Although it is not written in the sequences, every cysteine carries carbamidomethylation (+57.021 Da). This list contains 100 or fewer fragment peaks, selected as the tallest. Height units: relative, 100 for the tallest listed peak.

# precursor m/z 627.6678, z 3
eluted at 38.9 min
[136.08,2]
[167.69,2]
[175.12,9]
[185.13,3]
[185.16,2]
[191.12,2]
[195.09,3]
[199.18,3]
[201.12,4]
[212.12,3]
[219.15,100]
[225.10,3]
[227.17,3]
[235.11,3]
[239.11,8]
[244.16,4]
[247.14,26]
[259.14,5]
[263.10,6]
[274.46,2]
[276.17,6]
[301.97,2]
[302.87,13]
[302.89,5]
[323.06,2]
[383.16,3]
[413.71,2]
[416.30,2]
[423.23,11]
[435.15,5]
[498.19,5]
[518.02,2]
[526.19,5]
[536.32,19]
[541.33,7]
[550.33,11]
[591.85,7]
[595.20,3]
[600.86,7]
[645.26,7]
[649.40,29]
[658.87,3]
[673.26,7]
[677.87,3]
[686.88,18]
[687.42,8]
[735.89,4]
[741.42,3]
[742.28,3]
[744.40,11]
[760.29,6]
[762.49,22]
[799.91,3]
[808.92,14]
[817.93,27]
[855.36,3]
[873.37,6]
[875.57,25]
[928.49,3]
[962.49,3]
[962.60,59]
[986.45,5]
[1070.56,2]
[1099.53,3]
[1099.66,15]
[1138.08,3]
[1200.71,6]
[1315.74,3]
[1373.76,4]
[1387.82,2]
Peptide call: FVFDGDTHSLIILFTR
Conf.: near certain, 99%
Formula: C89H133N21O24; Theoretical neutral mass: 1879.9832 Da; Intensity explained: 77%; Backbone bonds with an ion: 14 of 15; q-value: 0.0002; Protein: Titin (Ttn, A2ASS6); Observed mass: 1879.982 Da; Order taken from the database: F1-V2
Marked peaks:
  175.12 y1
  199.18 internal-LI-CO
  201.12 internal-SL
  212.12 y3²⁺
  219.15 a2
  225.10 internal-HS
  227.17 internal-LI
  235.11 internal-FD-CO
  239.11 internal-TH
  247.14 b2
  259.14 y2-NH3
  263.10 internal-FD
  276.17 y2
  423.23 y3
  435.15 internal-FDGD
  536.32 y4
  541.33 y9-H2O²⁺
  550.33 y9²⁺
  591.85 y10-H2O²⁺
  600.86 y10²⁺
  649.40 y5
  677.87 y12-H2O²⁺
  686.88 y12²⁺
  744.40 y13²⁺
  762.49 y6
  808.92 y14-H2O²⁺
  817.93 y14²⁺
  875.57 y7
  962.60 y8
  1099.66 y9
  1200.71 y10
  1315.74 y11

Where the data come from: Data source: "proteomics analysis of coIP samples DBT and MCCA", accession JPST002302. The sample was obtained from Mus musculus. Recorded for this sample: genotype: wild type; treatment: anti-MCCA antibody pull-down. Proteolysis: trypsin. The spectra come from Q Exactive, and fragmentation was by HCD.